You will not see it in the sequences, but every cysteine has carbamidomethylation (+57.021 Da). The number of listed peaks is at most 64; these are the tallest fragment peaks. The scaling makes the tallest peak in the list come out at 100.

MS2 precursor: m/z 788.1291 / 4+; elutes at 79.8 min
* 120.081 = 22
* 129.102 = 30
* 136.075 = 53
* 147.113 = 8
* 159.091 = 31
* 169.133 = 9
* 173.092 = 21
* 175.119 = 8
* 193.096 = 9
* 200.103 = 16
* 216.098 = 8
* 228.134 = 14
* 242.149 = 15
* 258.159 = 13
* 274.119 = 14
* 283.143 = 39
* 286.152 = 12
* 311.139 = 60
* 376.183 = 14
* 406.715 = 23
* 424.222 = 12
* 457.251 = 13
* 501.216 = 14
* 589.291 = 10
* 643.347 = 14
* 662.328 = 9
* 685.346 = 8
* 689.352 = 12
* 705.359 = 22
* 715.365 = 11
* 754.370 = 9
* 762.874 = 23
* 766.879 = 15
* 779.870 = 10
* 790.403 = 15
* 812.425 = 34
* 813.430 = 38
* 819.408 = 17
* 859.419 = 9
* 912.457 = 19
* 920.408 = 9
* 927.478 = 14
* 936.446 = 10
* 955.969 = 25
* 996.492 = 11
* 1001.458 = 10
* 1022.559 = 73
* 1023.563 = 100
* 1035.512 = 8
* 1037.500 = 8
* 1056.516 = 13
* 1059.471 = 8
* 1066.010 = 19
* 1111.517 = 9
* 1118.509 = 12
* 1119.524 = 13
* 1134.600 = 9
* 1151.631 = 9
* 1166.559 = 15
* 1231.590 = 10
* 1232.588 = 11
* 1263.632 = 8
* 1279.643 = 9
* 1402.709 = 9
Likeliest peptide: QKEQFSDGVGYSWIDGLKDHAAQNVNDK, probability 99%
Chemical formula: C137H205N39O47
Monoisotopic mass: 3148.4850 Da
Backbone bonds with an ion: 14 of 27
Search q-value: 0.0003
Observed mass: 3148.487 Da
Explained peaks: Y immonium at 136.075; W immonium at 159.091; y1-H2O at 129.102; y17++ at 955.969; y14++ at 762.874; y13++ at 705.359; b2-H2O++ at 120.081; y19++ at 1066.010; y16++ at 912.457; y15++ at 819.408; y3 at 376.183; y9 at 996.492; y5 at 589.291; b9-H2O at 1001.458; b8 at 920.408; y10 at 1111.517; y8 at 859.419; y14-NH3++ at 754.370; y1 at 147.113; b10-NH3 at 1059.471; y18++ at 1037.500

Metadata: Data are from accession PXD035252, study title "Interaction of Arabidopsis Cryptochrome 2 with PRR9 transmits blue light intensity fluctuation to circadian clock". Species sampled: Arabidopsis thaliana. Sample conditions: genotype: PRR9:PRR9-GFP transgenic; material: seedlings; treatment: blue light 40 µmol m-2 s-1; time: 5 h blue light from ZT0 (ZT5); medium: MS medium with 3% sucrose; extract: GFP-Trap immunoprecipitation of PRR9-GFP, on-bead trypsin digest. For digestion, trypsin was used. Spectra from Orbitrap Fusion Lumos, fragmentation method HCD.